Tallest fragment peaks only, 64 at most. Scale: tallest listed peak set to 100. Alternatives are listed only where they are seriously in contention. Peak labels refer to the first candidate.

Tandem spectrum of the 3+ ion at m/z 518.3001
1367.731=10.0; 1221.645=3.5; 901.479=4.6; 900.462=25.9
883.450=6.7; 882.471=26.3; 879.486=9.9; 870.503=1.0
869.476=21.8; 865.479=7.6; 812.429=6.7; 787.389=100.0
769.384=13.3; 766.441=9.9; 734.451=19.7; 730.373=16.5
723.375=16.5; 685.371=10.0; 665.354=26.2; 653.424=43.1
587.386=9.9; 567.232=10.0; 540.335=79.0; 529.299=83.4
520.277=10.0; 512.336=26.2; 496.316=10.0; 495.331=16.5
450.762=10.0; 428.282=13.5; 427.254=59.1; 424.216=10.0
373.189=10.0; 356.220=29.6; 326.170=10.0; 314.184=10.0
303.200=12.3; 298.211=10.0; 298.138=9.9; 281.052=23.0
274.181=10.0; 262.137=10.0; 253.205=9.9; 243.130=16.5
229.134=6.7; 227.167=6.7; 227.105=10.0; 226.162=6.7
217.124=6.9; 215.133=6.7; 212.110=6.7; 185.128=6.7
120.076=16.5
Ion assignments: {"y8": 787.39, "y5": 529.30, "b5": 540.34, "b4": 427.25, "b6": 653.42, "internal LEL": 356.22, "y9-18": 882.47, "a5": 512.34, "y9": 900.46, "internal LE": 243.13, "y7": 730.37, "y8-18": 769.38, "y3": 303.20, "internal PE": 227.11, "b3": 298.21, "internal PEV": 326.17, "y9-17": 883.45, "b2": 185.13, "y9 isotope": 901.48}
Peptide matches: {"IALELLIGSNPEVGK": "high"}
Monoisotopic mass: 1551.8872 Da; Matched intensity: 61%; Bonds covered: 9 of 14; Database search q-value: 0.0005; Neutral mass: 1551.878 Da

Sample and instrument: Proteins were proteolysed with trypsin.